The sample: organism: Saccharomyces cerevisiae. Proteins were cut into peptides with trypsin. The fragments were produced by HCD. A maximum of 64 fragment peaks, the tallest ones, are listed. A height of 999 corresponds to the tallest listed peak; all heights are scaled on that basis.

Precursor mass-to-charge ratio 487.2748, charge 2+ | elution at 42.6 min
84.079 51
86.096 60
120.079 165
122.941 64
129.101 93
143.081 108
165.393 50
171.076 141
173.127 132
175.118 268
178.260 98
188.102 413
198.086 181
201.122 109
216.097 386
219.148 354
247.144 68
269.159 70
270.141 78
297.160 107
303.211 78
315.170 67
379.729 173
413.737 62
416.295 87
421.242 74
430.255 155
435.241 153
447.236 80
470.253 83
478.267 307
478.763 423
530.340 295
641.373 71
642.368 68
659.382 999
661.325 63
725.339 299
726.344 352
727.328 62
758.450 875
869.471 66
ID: NTVENLKR
Estimated probability: 0.99
Molecular formula: C40H72N14O14; Calculated mass: 972.5352 Da; Precursor mass error: -0.2 ppm; Intensity explained: 68%; Cleavages seen: 7 of 7; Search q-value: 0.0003; Observed mass: 972.535 Da
Peaks accounted for: immonium K-NH3 84.079, immonium L/I 86.096, int. TV-CO 173.127, y1 175.118, a2 188.102, b2-H2O 198.086, int. TV 201.122, b2 216.097, b3-H2O 297.160, y2 303.211, b3 315.170, y6++ 379.729, y3 416.295, y7-H2O++ 421.242, y7++ 430.255, p-H2O++ 478.267, p-NH3++ 478.763, y4 530.340, y5-H2O 641.373, y5-NH3 642.368, y5 659.382, y6 758.450